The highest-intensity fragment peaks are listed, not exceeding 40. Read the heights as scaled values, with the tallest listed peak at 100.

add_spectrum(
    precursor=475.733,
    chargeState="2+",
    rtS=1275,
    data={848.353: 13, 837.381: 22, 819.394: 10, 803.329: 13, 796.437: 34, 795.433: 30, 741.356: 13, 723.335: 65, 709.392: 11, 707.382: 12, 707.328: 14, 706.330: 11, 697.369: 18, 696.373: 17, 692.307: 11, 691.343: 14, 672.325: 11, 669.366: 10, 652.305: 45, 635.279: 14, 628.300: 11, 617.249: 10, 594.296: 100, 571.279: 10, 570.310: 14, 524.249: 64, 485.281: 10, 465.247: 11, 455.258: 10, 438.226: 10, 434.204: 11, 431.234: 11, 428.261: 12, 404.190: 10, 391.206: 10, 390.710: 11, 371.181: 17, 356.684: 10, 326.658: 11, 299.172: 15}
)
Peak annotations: 299.17: b3; 326.66: y5^2; 524.25: y4; 635.28: y5-NH3; 652.31: y5; 723.34: y6; 837.38: y7
Leading candidate: LNAQYEGR
Probability: 90%
Modifications: none; Intensity explained: 31%; Bond coverage: 4 of 7; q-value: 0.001; Neutral mass: 949.451 Da; Order not fixed by the main ion series: Y5-R8

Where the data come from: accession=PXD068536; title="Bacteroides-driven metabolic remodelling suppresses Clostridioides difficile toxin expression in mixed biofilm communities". organism=Phocaeicola dorei CL02T00C15. Conditions of this sample: strain: CL02T00C15; medium: SAB+ broth. The sample was digested using trypsin. The spectra were recorded on timsTOF Pro.